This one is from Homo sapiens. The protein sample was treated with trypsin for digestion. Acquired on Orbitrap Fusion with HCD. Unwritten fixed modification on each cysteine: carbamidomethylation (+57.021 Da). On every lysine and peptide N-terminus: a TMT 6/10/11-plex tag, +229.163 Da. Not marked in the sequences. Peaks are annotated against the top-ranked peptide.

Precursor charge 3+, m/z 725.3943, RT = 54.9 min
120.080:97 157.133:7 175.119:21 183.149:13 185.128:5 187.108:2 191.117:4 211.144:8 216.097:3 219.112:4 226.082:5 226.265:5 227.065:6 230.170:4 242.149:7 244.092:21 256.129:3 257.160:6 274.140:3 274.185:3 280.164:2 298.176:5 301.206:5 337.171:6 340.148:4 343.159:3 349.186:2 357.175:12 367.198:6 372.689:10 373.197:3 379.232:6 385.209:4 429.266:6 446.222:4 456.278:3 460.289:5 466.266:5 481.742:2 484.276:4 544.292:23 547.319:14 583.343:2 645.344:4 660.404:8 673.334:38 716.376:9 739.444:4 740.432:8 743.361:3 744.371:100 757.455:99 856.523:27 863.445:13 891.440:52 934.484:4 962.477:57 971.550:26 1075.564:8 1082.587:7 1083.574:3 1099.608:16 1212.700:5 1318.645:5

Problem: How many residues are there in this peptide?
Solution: Its length is 18 residues.

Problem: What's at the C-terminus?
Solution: Arginine (R).

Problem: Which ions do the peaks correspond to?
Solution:
| m/z | ion |
|---|---|
| 175.12 | y1 +R |
| 274.19 | y2 +V |
| 460.29 | y4 +SV |
| 547.32 | y5 +S |
| 660.40 | y6 +L |
| 757.46 | y7 +P |
| 379.23 | y7^2 |
| 856.52 | y8 +V |
| 971.55 | y9 +D |
| 1099.61 | y10 +Q |
| 1212.70 | y11 +L |
| 301.21 | b1 +A |
| 429.27 | b2 +Q |
| 544.29 | b3 +D |
| 673.33 | b4 +E |
| 744.37 | b5 +A |
| 891.44 | b6 +F |
| 962.48 | b7 +A |
| 1075.56 | b8 +L |
| 1318.65 | b10 +QD |
| 257.16 | y2-NH3 |
| 739.44 | y7-H2O |
| 740.43 | y7-NH3 |
| 1082.59 | y10-NH3 |
| 645.34 | a4 |
| 716.38 | a5 |
| 863.45 | a6 |
| 934.48 | a7 |
| 157.13 | internal AL-CO |
| 183.15 | internal PL-CO |
| 185.13 | internal AL |
| 187.11 | internal SV |
| 191.12 | internal AF-CO |
| 211.14 | internal PL |
| 216.10 | internal QD-CO |
| 219.11 | internal AF |
| 242.15 | internal LQ |
| 244.09 | internal QD |
| 256.13 | internal SSV-H2O |
| 274.14 | internal SSV |
| 280.16 | internal PLS-H2O |
| 298.18 | internal PLS |
| 343.16 | internal QDV |
| 357.18 | internal LQD |
| 385.21 | internal PLSS |
| 484.28 | internal PLSSV |
| 583.34 | internal PLSSVV |
| 120.08 | imm. F |
| 230.17 | whole tag |

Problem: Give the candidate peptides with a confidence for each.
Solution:
1) AQDEAFALQDVPLSSVVR, probability 0.99